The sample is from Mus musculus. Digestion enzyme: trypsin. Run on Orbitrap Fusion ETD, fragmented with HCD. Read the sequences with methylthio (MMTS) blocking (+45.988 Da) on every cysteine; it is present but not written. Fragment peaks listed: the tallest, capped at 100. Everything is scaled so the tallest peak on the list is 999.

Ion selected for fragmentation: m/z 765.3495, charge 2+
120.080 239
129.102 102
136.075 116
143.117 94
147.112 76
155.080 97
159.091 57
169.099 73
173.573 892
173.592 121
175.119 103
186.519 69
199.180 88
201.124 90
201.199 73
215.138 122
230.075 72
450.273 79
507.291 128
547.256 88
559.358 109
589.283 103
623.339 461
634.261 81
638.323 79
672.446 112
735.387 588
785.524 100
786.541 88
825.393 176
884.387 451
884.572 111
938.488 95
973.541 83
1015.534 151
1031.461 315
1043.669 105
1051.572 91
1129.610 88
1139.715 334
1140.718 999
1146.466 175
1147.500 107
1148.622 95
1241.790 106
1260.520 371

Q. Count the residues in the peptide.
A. 14 residues in total.

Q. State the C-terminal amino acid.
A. It is lysine (K).

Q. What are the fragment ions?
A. 120.080 [immonium F], 129.102 [a2+], 147.112 [y1+], 450.273 [y4+], 507.291 [y5+], 589.283 [int PMGFGV], 638.323 [y6+], 735.387 [y7+], 884.387 [y8+], 1031.461 [y9+], 1146.466 [y10+], 1260.520 [y11+]

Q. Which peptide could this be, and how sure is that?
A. VGINDFCPMGFGVK
Estimated confidence: 0.99

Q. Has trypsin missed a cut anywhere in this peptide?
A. None.

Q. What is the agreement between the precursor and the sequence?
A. Calculated m/z 765.3511 implies an error of -2.1 ppm.

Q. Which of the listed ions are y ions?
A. y1, y4, y5, y6, y7, y8, y9, y10 and y11.